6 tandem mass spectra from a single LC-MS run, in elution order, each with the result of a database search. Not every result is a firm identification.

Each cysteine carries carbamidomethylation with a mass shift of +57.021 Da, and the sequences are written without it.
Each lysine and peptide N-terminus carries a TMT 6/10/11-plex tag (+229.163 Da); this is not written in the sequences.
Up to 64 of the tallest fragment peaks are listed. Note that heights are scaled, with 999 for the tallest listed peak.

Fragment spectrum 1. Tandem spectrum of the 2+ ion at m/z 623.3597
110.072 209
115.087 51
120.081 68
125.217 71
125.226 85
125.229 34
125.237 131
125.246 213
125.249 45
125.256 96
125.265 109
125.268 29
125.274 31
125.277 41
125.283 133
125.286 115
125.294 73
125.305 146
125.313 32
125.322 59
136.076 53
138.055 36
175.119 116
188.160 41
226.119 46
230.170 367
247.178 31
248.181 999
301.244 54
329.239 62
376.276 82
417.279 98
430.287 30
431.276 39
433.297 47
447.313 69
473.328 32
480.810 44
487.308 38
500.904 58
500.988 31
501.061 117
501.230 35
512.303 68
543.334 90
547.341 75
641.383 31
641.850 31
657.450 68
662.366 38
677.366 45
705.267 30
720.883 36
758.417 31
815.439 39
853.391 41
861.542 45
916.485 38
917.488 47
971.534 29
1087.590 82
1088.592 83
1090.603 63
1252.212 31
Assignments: 175.119 = y1; 230.170 = intact tag; 301.244 = a1; 329.239 = b1; 430.287 = b2; 487.308 = b3; 641.383 = b5; 758.417 = y8; 815.439 = y9; 916.485 = y10; 917.488 = y10 isotope; 971.534 = b9
Possible peptides:
1) VTGPGVSSGVR isolated at M+1, probability 0.70

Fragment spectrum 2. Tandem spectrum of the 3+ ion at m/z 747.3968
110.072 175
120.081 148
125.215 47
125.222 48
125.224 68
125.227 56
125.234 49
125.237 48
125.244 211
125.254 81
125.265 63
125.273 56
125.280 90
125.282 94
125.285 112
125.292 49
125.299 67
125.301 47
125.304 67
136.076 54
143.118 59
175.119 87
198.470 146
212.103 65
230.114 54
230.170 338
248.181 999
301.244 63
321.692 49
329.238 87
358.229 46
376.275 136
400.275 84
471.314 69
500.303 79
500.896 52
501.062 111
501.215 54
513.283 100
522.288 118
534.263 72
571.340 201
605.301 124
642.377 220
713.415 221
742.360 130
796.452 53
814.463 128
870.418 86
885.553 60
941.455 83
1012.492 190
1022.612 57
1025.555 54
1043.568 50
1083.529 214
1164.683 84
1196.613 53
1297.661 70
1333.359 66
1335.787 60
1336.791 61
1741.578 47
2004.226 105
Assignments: 110.072 = immonium H; 175.119 = y1; 212.103 = internal-AAS-H2O; 230.114 = internal-AAS; 230.170 = intact tag; 358.229 = b1; 500.303 = b3; 534.263 = y5; 571.340 = b4; 605.301 = y6; 642.377 = b5; 713.415 = b6; 742.360 = y7; 796.452 = b7-H2O; 814.463 = b7; 870.418 = y8; 941.455 = y9; 1012.492 = y10; 1025.555 = b9-H2O; 1043.568 = b9; 1083.529 = y11; 1196.613 = y12; 1297.661 = y13
Possible peptides:
1) QAAAAATQTIAAAQHAASSNR isolated at M+1, probability 0.99

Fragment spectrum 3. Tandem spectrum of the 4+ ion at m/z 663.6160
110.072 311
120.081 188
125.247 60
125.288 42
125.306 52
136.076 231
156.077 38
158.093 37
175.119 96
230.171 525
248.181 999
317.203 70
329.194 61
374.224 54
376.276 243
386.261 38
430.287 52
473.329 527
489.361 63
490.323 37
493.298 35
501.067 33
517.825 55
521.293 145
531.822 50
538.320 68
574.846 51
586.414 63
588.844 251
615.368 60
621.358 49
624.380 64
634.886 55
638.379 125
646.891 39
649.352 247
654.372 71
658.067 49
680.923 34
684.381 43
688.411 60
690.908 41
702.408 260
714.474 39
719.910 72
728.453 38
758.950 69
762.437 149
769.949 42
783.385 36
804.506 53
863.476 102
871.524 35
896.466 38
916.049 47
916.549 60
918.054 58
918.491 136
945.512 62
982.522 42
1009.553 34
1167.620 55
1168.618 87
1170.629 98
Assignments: 110.072 = immonium H; 120.081 = immonium F; 136.076 = immonium Y; 158.093 = y1-NH3; 175.119 = y1; 230.171 = intact tag; 317.203 = b1; 329.194 = y3; 374.224 = b2; 493.298 = a3; 521.293 = b3; 621.358 = a4; 638.379 = y9++; 649.352 = b4; 684.381 = y6; 719.910 = y10++; 762.437 = b5; 863.476 = y13++; 918.491 = y8; 982.522 = b7; 1167.620 = y18++
Possible peptides:
1) SGFQLYGMVYKPHNLQPGR isolated at M+1, probability 0.99

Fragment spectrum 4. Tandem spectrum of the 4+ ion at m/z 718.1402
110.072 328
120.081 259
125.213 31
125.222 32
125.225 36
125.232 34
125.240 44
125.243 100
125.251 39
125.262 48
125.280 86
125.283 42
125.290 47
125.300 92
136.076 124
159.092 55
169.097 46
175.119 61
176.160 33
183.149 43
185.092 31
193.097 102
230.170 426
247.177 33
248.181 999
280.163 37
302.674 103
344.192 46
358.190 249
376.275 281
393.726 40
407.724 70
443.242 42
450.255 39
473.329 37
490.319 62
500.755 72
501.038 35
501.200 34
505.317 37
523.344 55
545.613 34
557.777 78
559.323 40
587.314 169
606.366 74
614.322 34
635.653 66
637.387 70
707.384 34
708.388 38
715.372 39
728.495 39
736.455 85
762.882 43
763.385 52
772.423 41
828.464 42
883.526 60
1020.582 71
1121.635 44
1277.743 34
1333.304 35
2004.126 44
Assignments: 110.072 = immonium H; 120.081 = immonium F; 136.076 = immonium Y; 230.170 = intact tag; 358.190 = b4++; 376.275 = y1; 407.724 = b5++; 443.242 = b6++; 450.255 = b2; 500.755 = b7++; 523.344 = y2; 557.777 = b8++; 559.323 = a3; 587.314 = b3; 637.387 = y3; 715.372 = b4; 736.455 = y4; 828.464 = y12++; 883.526 = y5; 1020.582 = y6; 1121.635 = y7
Possible peptides:
1) YGHQVADNVLGNIHTHFVNFK isolated at M+1, probability 0.99

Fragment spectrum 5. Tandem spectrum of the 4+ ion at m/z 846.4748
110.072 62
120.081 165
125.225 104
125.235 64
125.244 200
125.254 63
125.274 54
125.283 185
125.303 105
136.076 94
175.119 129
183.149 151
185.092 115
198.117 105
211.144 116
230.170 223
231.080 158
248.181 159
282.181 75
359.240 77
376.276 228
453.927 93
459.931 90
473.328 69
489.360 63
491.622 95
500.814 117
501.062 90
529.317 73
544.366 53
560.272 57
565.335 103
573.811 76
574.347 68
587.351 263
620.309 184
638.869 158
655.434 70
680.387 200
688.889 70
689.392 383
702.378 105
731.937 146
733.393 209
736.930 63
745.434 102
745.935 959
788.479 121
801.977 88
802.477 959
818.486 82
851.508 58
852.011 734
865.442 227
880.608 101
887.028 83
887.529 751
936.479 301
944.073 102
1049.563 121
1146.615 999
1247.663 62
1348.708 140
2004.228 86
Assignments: 120.081 = immonium F; 136.076 = immonium Y; 175.119 = y1; 183.149 = internal-PL-CO; 211.144 = internal-PL; 230.170 = intact tag; 282.181 = internal-PLA; 359.240 = y3; 500.814 = b6++; 529.317 = b3; 560.272 = internal-PLAYD; 573.811 = y10++; 574.347 = b7++; 587.351 = y5; 638.869 = b8++; 680.387 = b9-H2O++; 689.392 = b9++; 702.378 = y6; 736.930 = b10-H2O++; 745.935 = b10++; 802.477 = b11++; 852.011 = b12++; 865.442 = y7; 887.529 = b13++; 936.479 = y8; 944.073 = b14++; 1049.563 = y9; 1146.615 = y10; 1247.663 = y11; 1348.708 = y12
Possible peptides:
1) GELGGKFETLIVALM[Oxidation]TTPLAYDVEALR isolated at M+1, probability 0.99

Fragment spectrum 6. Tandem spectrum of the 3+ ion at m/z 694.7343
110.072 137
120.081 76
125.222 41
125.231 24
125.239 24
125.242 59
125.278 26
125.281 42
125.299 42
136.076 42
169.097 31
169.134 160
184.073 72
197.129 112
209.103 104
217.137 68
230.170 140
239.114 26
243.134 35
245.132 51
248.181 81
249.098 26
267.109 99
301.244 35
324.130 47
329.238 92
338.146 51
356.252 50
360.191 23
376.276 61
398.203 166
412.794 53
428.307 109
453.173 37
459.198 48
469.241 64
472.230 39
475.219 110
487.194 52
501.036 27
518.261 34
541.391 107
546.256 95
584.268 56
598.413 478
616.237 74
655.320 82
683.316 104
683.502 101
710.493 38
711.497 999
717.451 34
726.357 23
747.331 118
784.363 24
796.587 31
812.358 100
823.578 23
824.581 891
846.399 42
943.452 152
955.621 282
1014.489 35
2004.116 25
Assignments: 110.072 = immonium H; 136.076 = immonium Y; 169.097 = internal-AP; 169.134 = internal-PV-CO; 197.129 = internal-PV; 209.103 = internal-AH; 217.137 = internal-LM-CO; 230.170 = intact tag; 239.114 = internal-HE-CO; 243.134 = y2-H2O; 245.132 = internal-LM; 249.098 = internal-HE-H2O; 267.109 = internal-HE; 301.244 = a1; 324.130 = internal-DAH; 329.238 = b1; 338.146 = internal-AHE; 360.191 = internal-PVY; 398.203 = y3; 428.307 = b2; 453.173 = internal-DAHE; 469.241 = y4; 472.230 = y8++; 475.219 = internal-PVYD; 487.194 = internal-YDAH; 541.391 = b3; 546.256 = internal-PVYDA; 584.268 = y5; 598.413 = b4; 683.316 = internal-PVYDAH; 683.502 = a5; 711.497 = b5; 747.331 = y6; 796.587 = a6; 824.581 = b6; 846.399 = y7; 943.452 = y8; 955.621 = b7; 1014.489 = y9
Possible peptides:
1) VVLGLLMLAPVYDAHEL, probability 0.99

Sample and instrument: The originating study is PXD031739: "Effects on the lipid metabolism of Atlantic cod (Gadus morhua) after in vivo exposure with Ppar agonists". The sample comes from Gadus morhua. Juvenile male Atlantic cod were injected with the Ppar agonists WY-14,643 or GW501516 at low and high dose, or with solvent control. Liver proteomics with TMT 10-plex labelling was used to study effects on lipid metabolism. Liver lysed in urea, trypsin digested, TMT 10-plex labelled, high-pH reversed-phase fractionated into 8 fractions, 2-hour nano-LC gradient, Q Exactive HF. Conditions of this sample: material: liver. Digested with trypsin. The experiment used HCD for fragmentation.